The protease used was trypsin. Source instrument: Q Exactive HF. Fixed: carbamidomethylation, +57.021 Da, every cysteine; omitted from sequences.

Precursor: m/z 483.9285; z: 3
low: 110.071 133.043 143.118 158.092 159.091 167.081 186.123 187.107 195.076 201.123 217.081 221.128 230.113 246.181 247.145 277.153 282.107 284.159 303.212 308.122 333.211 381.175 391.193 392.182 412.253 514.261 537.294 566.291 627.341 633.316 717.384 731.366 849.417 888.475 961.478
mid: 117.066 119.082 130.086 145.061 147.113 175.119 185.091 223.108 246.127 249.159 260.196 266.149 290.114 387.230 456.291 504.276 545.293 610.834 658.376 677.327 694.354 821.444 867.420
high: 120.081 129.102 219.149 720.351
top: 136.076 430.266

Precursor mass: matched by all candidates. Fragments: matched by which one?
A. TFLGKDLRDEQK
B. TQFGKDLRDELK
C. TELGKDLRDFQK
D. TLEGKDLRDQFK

Option B, TQFGKDLRDELK.

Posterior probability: 99%
Labelled peaks: 120.08 = imm(F), 129.10 = y(1)-18, 130.09 = y(1)-17, 147.11 = y(1), 230.11 = b(2), 260.20 = y(2), 387.23 = y(6)^2+, 537.29 = y(9)^2+, 610.83 = y(10)^2+, 677.33 = b(6), 888.48 = y(7)
Further peaks fit a co-eluting peptide: GSYLDPSVK [z=2] - 145.06 = b(2), 246.18 = y(2), 308.12 = b(3), 333.21 = y(3), 430.27 = y(4), 545.29 = y(5), 658.38 = y(6), 821.44 = y(7)